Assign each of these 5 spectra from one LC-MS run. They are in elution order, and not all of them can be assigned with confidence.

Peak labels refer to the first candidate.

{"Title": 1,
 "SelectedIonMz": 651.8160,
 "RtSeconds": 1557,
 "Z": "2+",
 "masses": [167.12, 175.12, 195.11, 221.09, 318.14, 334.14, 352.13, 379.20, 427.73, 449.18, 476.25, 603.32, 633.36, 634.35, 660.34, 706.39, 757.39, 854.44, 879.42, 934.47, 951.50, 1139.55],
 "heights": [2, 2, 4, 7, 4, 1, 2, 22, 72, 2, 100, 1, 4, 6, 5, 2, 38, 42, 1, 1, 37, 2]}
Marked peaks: nothing assigned
Sequence: no reliable match

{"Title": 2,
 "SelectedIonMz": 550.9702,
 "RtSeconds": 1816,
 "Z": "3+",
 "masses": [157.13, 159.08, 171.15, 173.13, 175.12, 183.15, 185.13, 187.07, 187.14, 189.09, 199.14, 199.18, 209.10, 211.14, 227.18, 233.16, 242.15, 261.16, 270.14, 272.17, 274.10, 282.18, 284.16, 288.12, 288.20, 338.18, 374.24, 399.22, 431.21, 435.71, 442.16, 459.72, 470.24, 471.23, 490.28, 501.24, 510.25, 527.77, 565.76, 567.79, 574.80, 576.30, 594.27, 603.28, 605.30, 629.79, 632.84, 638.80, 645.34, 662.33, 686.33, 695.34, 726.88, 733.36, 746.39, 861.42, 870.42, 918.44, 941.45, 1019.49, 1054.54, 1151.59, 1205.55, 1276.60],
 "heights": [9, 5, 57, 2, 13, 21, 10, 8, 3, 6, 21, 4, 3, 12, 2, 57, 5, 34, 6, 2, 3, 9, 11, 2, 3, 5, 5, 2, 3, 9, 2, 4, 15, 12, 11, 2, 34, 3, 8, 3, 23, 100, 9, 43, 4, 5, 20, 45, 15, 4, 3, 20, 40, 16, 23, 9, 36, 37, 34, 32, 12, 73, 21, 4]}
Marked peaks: nothing assigned
Sequence: no peptide assigned

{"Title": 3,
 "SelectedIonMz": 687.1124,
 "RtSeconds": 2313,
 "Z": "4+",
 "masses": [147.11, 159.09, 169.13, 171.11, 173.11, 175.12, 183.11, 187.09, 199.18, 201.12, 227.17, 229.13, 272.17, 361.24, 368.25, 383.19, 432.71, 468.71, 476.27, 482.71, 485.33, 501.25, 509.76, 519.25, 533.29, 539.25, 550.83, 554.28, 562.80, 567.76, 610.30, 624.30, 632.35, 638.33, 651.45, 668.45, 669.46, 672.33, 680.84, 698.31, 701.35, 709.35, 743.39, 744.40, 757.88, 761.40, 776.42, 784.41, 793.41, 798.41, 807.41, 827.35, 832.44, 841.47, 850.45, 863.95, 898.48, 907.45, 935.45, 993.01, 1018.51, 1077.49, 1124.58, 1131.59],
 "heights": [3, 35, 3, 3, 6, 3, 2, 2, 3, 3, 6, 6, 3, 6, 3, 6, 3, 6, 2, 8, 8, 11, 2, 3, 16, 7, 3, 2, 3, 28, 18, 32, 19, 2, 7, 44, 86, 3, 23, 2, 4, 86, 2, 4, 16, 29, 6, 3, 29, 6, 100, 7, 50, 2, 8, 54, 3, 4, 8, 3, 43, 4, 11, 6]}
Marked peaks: nothing assigned
Sequence: unassigned

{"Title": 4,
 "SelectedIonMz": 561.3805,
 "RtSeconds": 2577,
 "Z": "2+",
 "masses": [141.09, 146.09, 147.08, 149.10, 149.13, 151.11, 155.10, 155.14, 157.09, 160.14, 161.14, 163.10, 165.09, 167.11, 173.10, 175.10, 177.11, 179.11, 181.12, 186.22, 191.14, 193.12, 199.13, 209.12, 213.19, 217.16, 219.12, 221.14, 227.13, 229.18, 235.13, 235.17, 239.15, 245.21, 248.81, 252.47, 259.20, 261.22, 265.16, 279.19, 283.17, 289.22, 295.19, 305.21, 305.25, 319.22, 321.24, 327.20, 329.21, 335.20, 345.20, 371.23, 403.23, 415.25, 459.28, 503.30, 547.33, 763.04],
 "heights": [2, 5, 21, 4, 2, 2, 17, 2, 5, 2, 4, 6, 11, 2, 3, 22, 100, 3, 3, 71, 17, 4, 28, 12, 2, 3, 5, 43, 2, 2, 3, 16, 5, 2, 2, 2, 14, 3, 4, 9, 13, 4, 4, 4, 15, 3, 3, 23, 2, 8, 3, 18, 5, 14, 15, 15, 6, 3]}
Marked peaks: nothing assigned
Sequence: unassigned

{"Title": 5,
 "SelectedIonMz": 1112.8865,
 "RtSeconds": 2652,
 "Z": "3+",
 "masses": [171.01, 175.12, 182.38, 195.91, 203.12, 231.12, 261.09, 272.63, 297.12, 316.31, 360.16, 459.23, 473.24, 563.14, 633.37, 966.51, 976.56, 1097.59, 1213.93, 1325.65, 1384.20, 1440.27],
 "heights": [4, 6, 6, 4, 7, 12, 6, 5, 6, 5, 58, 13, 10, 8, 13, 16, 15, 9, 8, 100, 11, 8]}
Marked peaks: nothing assigned
Sequence: no peptide assigned

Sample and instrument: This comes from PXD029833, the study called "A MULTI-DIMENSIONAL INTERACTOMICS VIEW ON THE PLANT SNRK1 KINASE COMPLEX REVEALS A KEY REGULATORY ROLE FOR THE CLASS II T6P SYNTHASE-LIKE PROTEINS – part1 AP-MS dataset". Sample origin: Arabidopsis thaliana. Cleavage enzyme: trypsin.